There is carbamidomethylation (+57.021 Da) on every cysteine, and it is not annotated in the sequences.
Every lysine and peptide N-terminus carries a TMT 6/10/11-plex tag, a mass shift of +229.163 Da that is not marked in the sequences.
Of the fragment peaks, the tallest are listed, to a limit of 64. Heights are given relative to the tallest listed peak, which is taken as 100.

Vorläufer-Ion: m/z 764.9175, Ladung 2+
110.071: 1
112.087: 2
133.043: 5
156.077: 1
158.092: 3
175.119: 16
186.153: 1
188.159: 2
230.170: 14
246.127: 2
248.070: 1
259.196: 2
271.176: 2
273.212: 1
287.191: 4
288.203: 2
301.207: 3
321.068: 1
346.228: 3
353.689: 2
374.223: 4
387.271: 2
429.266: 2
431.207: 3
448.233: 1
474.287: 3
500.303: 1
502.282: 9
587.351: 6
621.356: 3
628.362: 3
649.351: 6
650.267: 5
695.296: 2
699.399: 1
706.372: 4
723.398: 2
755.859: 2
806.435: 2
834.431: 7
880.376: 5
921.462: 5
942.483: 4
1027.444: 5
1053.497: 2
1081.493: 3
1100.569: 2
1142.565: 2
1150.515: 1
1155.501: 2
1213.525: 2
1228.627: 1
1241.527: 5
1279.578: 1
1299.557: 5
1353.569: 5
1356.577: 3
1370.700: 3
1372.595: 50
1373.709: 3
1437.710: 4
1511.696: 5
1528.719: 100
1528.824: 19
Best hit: AQAQAQDAELVR
How sure: fairly high, 85%
Mods: only the fixed ones
Theoretical neutral mass: 1527.8208 Da
Mass error: -0.2 ppm
Explained intensity: 22%
Bonds covered: 8 of 11
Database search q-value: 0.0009
Protein match: NEDD4-binding protein 3 (N4BP3, O15049)
Organism: Homo sapiens
Neutral mass: 1527.820 Da
Order not fixed by the main ion series: Q6-D7, A8-E9, L10-V11
Fragment assignments: 1528.824 is precursor; 175.119 is y1; 230.170 is whole tag; 587.351 is y5; 942.483 is b7; 158.092 is y1-NH3; 301.207 is b1; 628.362 is b4; 429.266 is b2; 387.271 is y3; 1142.565 is b9; 112.087 is immonium R-NH3; 1100.569 is y10; 699.399 is b5; 1228.627 is y11; 500.303 is b3; 273.212 is a1

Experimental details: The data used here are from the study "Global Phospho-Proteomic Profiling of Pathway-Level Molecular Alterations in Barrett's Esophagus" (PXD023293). The biological source of the sample is Homo sapiens. The proteins had been digested by trypsin. Acquisition instrument: Q Exactive HF-X. Peaks come from MaxQuant's processed lists, in which most multiply charged fragments are given as 1+.